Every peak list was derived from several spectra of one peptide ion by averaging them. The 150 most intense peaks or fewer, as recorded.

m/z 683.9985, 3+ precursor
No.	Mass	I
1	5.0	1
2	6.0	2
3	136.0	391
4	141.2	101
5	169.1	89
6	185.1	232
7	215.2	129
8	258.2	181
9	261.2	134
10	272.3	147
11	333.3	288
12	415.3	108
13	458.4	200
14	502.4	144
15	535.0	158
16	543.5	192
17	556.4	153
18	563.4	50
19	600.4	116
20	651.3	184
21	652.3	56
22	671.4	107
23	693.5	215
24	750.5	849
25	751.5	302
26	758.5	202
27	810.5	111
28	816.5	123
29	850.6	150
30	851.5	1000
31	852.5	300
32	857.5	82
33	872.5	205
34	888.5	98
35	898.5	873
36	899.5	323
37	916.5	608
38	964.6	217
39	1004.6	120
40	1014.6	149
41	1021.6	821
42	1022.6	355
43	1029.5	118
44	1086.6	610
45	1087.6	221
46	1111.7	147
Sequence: NAYHGGSAGTIGLTGMQTWK
Probability: 99%
Modifications: none
Calculated mass: 2048.9738 Da
Order not fixed by the main ion series: N1-G5, S7-A8, G9-T10, M16-T18, W19-K20
Fragment assignments: imm(Y) at 136.0, b_2-NH3 at 169.1, b_5^2 at 272.3, y_2 at 333.3, b_12-H2O^2 at 535.0, b_5 at 543.5, b_6 at 600.4, b_14^2 at 651.3, y_5 at 693.5, y_6 at 750.5, y_6+i at 751.5, b_8 at 758.5, b_18-H2O^2 at 850.6, y_7 at 851.5, y_7+i at 852.5, b_10-H2O at 898.5, b_10-H2O+i at 899.5, b_10 at 916.5, y_8 at 964.6, y_9-NH3 at 1004.6, y_9 at 1021.6, y_9+i at 1022.6, b_11 at 1029.5, b_12 at 1086.6, b_12+i at 1087.6

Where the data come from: The sample comes from Zea mays. MS2 fragmentation method: HCD. Fragments were measured at unit resolution, so match them within 0.5 m/z.